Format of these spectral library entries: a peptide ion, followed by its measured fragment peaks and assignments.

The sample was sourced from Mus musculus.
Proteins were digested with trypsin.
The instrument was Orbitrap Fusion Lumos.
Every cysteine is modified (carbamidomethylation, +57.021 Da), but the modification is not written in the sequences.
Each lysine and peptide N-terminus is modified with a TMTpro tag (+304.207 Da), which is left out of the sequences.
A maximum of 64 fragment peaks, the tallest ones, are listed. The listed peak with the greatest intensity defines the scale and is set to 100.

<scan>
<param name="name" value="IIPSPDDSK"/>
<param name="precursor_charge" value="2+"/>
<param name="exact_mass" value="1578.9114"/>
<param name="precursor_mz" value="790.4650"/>
<mz_values>110.072 175.120 199.690 230.172 257.161 305.216 323.227 328.113 376.253 390.301 418.300 422.156 451.322 468.289 502.287 517.370 531.383 538.355 653.377 660.406 675.402 865.462 893.458 894.424 1049.552 1071.841 1162.636 1424.781</mz_values>
<intensity_values>21.8 23.3 7.0 29.0 8.5 30.4 9.9 7.6 11.2 35.7 100.0 7.6 25.3 7.6 22.9 13.3 43.9 26.4 9.8 13.6 64.8 28.6 9.2 8.9 49.1 8.5 10.5 11.8</intensity_values>
<annotation>"" "" "" "" "" "intact tag" "" "int. PDD" "" "a1" "b1" "" "y1" "" "" "" "b2" "y2" "y3" "" "" "y5" "" "" "y7" "" "y8" ""</annotation>
</scan>
ID confidence: 0.99

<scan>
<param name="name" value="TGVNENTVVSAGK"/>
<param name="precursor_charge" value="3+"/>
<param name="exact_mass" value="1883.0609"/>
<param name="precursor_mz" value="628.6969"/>
<mz_values>101.072 102.056 110.071 113.606 120.082 124.338 160.112 170.092 173.129 175.120 198.088 209.844 214.122 216.098 226.084 230.171 244.094 272.169 303.180 305.216 323.226 382.231 403.225 406.263 451.323 463.285 479.254 493.253 500.258 501.765 502.268 508.343 510.771 511.263 534.361 562.356 579.382 582.359 659.347 666.415 675.400 676.401 751.388 765.484 805.445 806.437 885.434 919.479 944.498 976.503 1002.525 1020.516 1043.561 1095.570 1096.595 1100.583 1102.593 1539.358</mz_values>
<intensity_values>10.8 30.7 47.9 9.0 34.5 8.7 52.5 10.7 11.8 13.4 19.5 8.5 13.6 18.2 9.6 46.5 12.9 11.9 11.7 23.6 15.4 8.5 11.7 11.4 38.4 46.2 10.9 41.9 10.5 56.3 59.6 88.4 35.5 18.9 18.9 100.0 45.8 12.2 14.7 81.8 11.2 80.9 23.7 34.1 67.8 26.2 10.1 18.1 12.2 11.3 30.3 23.3 10.0 9.6 9.0 24.0 24.2 10.6</intensity_values>
<annotation>"" "Imm-E" "" "" "" "" "" "" "" "" "int. NT-H2O" "" "int. VN" "int. NT" "int. NE-H2O" "" "int. NE" "" "" "intact tag" "" "" "" "b1" "y1" "b2" "" "" "" "" "" "y2" "" "" "a3" "b3" "y3" "" "" "y4" "" "b4" "" "y5" "b5" "" "" "b6" "" "" "b7-H2O" "" "" "" "" "" "" ""</annotation>
</scan>
ID confidence: 0.99

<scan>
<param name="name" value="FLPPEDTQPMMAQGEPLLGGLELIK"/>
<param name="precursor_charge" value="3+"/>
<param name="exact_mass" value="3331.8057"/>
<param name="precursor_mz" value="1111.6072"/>
<mz_values>183.150 201.107 211.146 229.101 230.171 292.121 305.218 324.227 357.175 360.143 397.206 424.294 431.177 439.183 451.323 452.282 537.372 543.798 552.317 559.238 564.406 565.369 650.284 662.421 665.358 665.849 668.285 677.492 680.403 745.304 806.533 888.525 889.549 976.616 1003.547 1033.651 1104.583 1146.758 1232.663 1356.887 1460.755</mz_values>
<intensity_values>17.5 10.3 11.5 16.5 7.8 3.6 6.6 4.7 4.1 8.9 3.9 8.8 6.6 12.1 41.4 31.6 4.9 7.2 5.4 6.7 25.1 100.0 7.7 11.1 5.1 5.6 18.1 14.1 5.0 4.9 13.2 10.0 5.7 5.8 12.6 23.2 4.8 8.7 23.1 13.9 4.8</intensity_values>
<annotation>"int. LP-CO" "int. PM-CO" "int. LP" "int. PM" "" "" "intact tag" "int. PLL" "" "int. PMM" "" "a1" "int. PMMA" "int. PPED" "y1" "b1" "a2" "" "" "int. PMMAQ" "y2" "b2" "" "b3" "" "" "" "y3" "" "" "y4" "b5" "" "" "b6" "y7" "b7" "y8" "b8" "y10" "b10"</annotation>
</scan>
ID confidence: 0.90

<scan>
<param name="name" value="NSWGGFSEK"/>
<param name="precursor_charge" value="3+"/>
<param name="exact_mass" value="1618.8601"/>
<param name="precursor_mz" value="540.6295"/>
<mz_values>102.055 103.055 106.667 110.072 119.935 120.081 136.076 159.092 171.077 172.011 175.120 177.103 189.088 217.080 217.436 230.172 231.976 244.336 279.154 281.680 305.216 316.675 332.693 375.200 388.291 419.260 451.322 478.297 488.284 505.339 506.292 508.020 531.296 533.323 548.318 562.356 580.364 592.336 620.336 632.298 646.382 649.387 661.403 664.370 667.397 692.373 749.389 778.424 805.421 806.416 919.507 924.529 925.516 929.529 1522.492</mz_values>
<intensity_values>4.9 2.7 1.8 5.7 2.1 100.0 3.6 23.5 2.7 1.8 5.7 7.9 7.3 3.4 2.1 10.2 1.7 2.0 3.3 2.6 9.3 2.3 4.5 1.8 2.9 15.2 39.6 6.0 5.4 2.1 27.5 1.8 3.0 4.9 2.5 6.1 14.4 3.3 13.8 2.3 2.6 2.9 14.6 8.7 25.3 4.9 13.8 3.2 3.1 29.6 3.9 6.0 10.6 2.0 2.1</intensity_values>
<annotation>"Imm-E" "" "" "" "" "Imm-F" "" "Imm-W" "" "" "" "" "" "" "" "" "" "" "" "y2-H2O(2+)" "intact tag" "" "" "" "" "b1" "y1" "a2" "b2-H2O" "" "b2" "" "" "" "" "y2-H2O" "y2" "" "" "" "" "y3-H2O" "" "" "y3" "b3" "b4" "a5" "" "b5" "" "" "" "" ""</annotation>
</scan>
ID confidence: 0.99